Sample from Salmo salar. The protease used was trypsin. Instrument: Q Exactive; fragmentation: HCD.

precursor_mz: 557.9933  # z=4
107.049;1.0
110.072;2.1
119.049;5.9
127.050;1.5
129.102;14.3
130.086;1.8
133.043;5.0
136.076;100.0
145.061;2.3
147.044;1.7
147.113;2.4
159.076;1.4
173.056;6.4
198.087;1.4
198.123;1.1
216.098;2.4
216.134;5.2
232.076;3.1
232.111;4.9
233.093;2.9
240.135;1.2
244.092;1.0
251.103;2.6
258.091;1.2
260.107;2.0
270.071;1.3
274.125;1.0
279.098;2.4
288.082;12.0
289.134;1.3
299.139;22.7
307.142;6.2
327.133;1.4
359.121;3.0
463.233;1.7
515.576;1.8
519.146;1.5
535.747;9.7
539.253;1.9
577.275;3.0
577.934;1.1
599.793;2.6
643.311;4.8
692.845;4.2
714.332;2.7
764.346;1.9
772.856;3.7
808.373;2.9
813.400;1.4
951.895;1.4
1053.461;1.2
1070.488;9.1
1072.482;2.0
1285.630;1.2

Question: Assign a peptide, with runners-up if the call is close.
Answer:
* YYDGDAC[Carbamidomethyl]VSKPC[Carbamidomethyl]VHNGVC[Carbamidomethyl]K: 99%

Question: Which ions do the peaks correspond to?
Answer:
y1+	147.113
y2+	307.142
y4+	463.233
y5+	577.275
y6+	714.332
y7+	813.400
y9+	1070.488
y9++	535.747
y10++	599.793
y11++	643.311
y12++	692.845
y13++	772.856
y13+++	515.576
y14++	808.373
y14+++	539.253
b2+	327.133
y1-H2O+	129.102
y1-NH3+	130.086
y2-H2O+	289.134
y9-NH3+	1053.461
y13-NH3++	764.346
a2+	299.139
int. DG-CO	145.061
int. DG	173.056
int. SK-H2O	198.123
int. SK	216.134
int. AC[Carbamidomethyl]	232.076
int. C[Carbamidomethyl]V-CO	232.111
int. GDA	244.092
int. YD-CO	251.103
int. PC[Carbamidomethyl]	258.091
int. C[Carbamidomethyl]V	260.107
int. YD	279.098
int. DGD	288.082
int. DGDA	359.121
imm. H	110.072
imm. C(cam)	133.043
imm. Y	136.076